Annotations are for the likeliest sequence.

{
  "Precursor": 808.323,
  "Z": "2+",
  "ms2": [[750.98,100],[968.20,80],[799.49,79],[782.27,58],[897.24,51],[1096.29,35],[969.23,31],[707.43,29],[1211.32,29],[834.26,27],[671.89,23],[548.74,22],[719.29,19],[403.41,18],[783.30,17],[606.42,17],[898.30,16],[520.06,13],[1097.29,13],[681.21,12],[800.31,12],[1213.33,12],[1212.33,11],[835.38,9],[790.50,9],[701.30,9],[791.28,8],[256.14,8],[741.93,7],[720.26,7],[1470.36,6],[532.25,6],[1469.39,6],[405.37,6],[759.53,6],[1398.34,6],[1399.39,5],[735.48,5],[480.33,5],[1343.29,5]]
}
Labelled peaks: 750.98 = y14^2, 968.20 = y9, 799.49 = precursor-H2O^2, 782.27 = y7, 897.24 = y8, 1096.29 = y10, 969.23 = y9 M+1, 707.43 = y13^2, 1211.32 = y11, 834.26 = b8, 671.89 = y12^2, 548.74 = y10^2, 719.29 = b7, 783.30 = y7 M+1, 606.42 = y11^2, 898.30 = y8 M+1, 520.06 = b5, 1097.29 = y10 M+1, 681.21 = y6, 1213.33 = b11, 1212.33 = y11 M+1, 835.38 = b8 M+1, 701.30 = b7-H2O, 256.14 = b3-H2O, 741.93 = y14-H2O^2, 720.26 = b7 M+1, 1470.36 = b14 M+1, 532.25 = y5, 1469.39 = b14, 1398.34 = b13, 1399.39 = b13 M+1
Plausible peptides:
#1 DSAMDKADTC[+45.9877]EGQAK: 0.99
Molecular formula: C61H102N18O27S3
Monoisotopic mass: 1614.6324 Da
Observed mass: 1614.631 Da
Order taken from the database: G12-Q13

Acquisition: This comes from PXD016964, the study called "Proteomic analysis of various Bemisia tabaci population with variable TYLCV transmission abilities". This one is from Bemisia tabaci. Sample conditions: material: whole adult insects; medium: cotton seedlings. The protease used was trypsin. These spectra were measured on LTQ Orbitrap Velos. MS2 resolution: low (0.5 m/z tolerance).